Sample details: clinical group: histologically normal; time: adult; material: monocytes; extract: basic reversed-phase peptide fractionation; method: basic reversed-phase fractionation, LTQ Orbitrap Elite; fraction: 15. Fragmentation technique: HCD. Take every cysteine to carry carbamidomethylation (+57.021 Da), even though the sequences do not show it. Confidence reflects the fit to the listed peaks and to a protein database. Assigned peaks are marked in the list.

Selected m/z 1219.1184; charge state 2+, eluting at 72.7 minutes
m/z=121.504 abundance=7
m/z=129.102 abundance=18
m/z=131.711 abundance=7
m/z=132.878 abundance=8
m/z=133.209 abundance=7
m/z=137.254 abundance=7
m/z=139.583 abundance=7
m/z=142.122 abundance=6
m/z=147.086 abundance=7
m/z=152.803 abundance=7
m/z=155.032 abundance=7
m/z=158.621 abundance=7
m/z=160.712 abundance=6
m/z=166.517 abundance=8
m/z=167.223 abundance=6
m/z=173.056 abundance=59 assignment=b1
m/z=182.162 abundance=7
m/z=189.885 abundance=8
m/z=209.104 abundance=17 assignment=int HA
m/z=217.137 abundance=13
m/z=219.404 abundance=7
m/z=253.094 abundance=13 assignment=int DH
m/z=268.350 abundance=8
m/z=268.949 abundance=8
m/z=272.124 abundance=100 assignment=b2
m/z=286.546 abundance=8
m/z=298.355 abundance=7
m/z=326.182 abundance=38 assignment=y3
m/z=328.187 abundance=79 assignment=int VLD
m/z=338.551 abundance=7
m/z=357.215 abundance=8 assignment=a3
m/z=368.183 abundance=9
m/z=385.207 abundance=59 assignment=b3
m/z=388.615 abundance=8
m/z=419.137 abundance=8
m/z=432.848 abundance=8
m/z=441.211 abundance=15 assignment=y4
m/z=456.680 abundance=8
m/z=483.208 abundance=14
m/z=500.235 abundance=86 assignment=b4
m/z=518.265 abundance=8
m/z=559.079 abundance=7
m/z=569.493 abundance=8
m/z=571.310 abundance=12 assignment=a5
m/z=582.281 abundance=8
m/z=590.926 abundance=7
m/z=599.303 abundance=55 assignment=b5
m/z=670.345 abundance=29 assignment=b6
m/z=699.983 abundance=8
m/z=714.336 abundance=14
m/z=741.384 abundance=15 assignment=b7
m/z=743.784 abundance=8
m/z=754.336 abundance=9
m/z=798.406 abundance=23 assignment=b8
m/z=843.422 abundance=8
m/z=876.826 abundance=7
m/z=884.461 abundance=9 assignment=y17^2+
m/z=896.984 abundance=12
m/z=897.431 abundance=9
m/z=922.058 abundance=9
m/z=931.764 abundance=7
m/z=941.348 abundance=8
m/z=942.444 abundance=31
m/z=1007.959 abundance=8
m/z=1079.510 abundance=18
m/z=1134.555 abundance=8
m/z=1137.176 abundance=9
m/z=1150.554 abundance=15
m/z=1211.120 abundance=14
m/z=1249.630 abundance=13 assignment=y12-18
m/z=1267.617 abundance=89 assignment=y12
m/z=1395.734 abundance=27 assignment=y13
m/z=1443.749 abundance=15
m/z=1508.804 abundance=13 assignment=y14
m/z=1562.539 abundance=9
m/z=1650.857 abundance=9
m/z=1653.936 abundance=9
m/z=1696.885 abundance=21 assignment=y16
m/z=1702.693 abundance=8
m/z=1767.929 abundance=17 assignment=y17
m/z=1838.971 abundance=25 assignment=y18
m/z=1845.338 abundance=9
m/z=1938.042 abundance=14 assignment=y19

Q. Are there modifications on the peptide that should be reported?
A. Yes, it bears carbamylation on the N-terminus.

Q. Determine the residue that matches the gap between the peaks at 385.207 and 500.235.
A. The gap equals 115.028 and corresponds to aspartate (D), which has a residue mass of 115.027.

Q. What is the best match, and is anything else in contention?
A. (+43.01)-EVLDVAAGMIKPGVTTEEIDHAV (prob. 99%)

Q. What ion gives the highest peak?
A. Ion b2 is the peak at m/z 272.124: the first 2 residues (EV), charge 1+.

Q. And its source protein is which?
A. Methionine aminopeptidase 1 (METAP1, P53582), residues 148 to 170.

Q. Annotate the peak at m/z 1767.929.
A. The peak at m/z 1767.929 comes from y17, that is, the last 17 residues (AGMIKPGVTTEEIDHAV), charge 1+.